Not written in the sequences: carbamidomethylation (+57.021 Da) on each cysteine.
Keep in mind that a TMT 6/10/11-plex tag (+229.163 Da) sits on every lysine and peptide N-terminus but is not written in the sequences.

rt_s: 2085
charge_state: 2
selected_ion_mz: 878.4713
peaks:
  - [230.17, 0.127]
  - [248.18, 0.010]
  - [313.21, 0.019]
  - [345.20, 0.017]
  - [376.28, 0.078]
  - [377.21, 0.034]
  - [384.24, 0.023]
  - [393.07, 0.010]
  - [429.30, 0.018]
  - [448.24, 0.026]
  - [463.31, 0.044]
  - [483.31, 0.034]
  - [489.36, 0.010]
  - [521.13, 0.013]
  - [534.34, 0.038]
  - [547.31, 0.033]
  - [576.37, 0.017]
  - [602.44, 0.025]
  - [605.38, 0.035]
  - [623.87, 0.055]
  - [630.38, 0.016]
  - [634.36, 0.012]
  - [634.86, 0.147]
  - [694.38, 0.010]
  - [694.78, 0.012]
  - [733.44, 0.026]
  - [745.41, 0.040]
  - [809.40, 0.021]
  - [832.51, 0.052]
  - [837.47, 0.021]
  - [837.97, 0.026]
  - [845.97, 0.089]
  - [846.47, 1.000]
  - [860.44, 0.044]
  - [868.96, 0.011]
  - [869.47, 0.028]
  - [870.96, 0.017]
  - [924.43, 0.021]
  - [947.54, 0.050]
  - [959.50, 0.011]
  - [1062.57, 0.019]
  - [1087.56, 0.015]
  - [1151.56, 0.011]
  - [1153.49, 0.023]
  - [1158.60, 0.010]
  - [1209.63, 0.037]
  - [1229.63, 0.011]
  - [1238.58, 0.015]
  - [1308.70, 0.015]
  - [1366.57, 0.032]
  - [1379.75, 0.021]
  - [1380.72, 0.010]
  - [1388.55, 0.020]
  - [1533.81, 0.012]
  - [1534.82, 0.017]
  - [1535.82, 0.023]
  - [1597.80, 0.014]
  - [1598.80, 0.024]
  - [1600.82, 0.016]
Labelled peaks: y1 at 376.28; y2 at 463.31; y3 at 534.34; y4 at 605.38; y5 at 733.44; y6 at 832.51; y7 at 947.54; y8 at 1062.57; y9 at 1209.63; y10 at 1308.70; b1 at 377.21; b2 at 448.24; b3 at 547.31; b4 at 694.38; b5 at 809.40; b6 at 924.43; b8 at 1151.56; b2-CH4SO at 384.24; b3-CH4SO at 483.31; b4-CH4SO at 630.38; b5-CH4SO at 745.41; b6-CH4SO at 860.44; b7-CH4SO at 959.50; b8-CH4SO at 1087.56; b9-CH4SO at 1158.60; b10-CH4SO at 1229.63; parent-CH4SO++ at 846.47; parent-H2O++ at 869.47; tag ion at 230.17
Assignment: M[Oxidation]AVFDDVQAASK
Confidence in the match: 0.99
Mods: oxidation on M1 | Molecular formula: C71[13C]8H128N16[15N]2O24S | Matched intensity: 72% | Source protein: FAD-binding protein (DQK91_10490, A0A6P1ZFW2) | Protein positions: 224-235 | Organism: Oceanidesulfovibrio marinus | Specificity: one end was not made by the enzyme | Order taken from the database: none

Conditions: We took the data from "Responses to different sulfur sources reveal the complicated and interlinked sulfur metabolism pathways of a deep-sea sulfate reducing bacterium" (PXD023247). In terms of species, the sample is from Oceanidesulfovibrio marinus. Sample conditions: run type: fraction series; strain: CS1; material: cells. Peptides were generated by digestion with trypsin. The instrument was Q Exactive Plus, and the fragmentation method was HCD.